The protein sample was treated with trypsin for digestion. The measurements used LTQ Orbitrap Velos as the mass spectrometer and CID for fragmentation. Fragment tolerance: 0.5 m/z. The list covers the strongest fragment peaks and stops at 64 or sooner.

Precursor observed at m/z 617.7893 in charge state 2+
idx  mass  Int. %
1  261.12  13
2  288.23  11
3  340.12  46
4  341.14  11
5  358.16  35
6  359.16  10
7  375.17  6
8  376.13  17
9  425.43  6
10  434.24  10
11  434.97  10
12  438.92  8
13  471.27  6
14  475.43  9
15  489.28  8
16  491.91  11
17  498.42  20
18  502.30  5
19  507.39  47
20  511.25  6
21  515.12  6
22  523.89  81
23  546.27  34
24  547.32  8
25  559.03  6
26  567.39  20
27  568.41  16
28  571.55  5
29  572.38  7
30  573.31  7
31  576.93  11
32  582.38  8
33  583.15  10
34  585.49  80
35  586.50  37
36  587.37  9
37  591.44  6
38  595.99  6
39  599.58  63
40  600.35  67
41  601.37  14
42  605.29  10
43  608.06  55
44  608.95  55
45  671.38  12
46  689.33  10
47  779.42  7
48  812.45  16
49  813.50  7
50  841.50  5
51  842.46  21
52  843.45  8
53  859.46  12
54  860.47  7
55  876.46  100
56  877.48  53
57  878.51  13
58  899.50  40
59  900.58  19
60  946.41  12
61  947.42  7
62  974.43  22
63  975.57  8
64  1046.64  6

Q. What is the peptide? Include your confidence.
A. TSM(ox)GPQAGLDNK, 99%

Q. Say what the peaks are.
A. 261.12: y2, 358.16: y3-18, 375.17: b4-18, 376.13: y3, 471.27: y4-18, 489.28: y4, 523.89: y10^2+, 546.27: y5, 547.32: y5 iso1, 567.39: y11^2+, 608.95: prec-18^2+, 689.33: b7, 841.50: b9-18, 842.46: y8, 843.45: y8 iso1, 859.46: b9, 860.47: b9 iso1, 899.50: y9, 900.58: y9 iso1, 946.41: a10, 974.43: b10, 975.57: b10 iso1

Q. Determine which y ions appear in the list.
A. y2, y3, y4, y5, y8, y9, y10 and y11.

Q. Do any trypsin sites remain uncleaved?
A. No.

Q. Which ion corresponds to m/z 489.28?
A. m/z 489.28 represents y4, namely the last 4 residues (LDNK), charge 1+.